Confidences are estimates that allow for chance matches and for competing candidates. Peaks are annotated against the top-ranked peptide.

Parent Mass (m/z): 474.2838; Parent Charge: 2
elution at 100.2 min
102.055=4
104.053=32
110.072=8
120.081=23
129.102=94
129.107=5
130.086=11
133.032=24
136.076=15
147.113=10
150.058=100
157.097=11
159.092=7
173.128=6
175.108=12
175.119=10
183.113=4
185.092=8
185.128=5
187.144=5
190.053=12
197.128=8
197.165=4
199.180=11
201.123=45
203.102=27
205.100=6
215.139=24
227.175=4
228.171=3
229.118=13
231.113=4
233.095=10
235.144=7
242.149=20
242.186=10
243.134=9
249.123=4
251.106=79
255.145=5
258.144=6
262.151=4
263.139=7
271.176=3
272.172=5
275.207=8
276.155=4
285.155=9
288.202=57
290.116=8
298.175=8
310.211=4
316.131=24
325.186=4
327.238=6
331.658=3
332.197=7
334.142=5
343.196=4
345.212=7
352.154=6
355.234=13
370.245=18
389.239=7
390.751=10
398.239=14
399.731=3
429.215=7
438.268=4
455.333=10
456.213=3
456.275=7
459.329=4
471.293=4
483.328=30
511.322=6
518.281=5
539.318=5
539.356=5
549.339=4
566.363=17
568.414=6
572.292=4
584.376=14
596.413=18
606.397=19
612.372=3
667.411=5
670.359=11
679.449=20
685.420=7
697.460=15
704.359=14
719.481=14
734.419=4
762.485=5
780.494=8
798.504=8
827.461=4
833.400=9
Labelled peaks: 150.058 [y1]; 251.106 [y2]; 352.154 [y3]; 242.186 [b2]; 370.245 [b4]; 483.328 [b5]; 596.413 [b6]; 697.460 [b7]; 798.504 [b8]; 233.095 [y2-H2O]; 334.142 [y3-H2O]; 679.449 [b7-H2O]; 780.494 [b8-H2O]; 390.751 [b8-H2O(2+)]; 455.333 [a5]; 568.414 [a6]; 242.149 [int GAI]; 355.234 [int GAIL]; 104.053 [imm(M)]
First choice: LKGAILTTM
Est. probability: 0.99
Alternative assignments: nothing close
Formula: C42H78N10O12S
Intensity explained: 33%
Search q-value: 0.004
Precursor neutral mass: 946.553 Da
Peptide ends: one end was not made by the enzyme
Order taken from the database: L1-K2, G3-A4

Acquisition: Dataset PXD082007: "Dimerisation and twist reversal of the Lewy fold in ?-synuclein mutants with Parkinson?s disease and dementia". The sample is from Homo sapiens. Recorded for this sample: material: brain; extract: sarkosyl-insoluble fraction; clinical group: Parkinson's disease; method: label-free LC-MS/MS, Q Exactive Plus. Digested with trypsin. The experiment used HCD for fragmentation.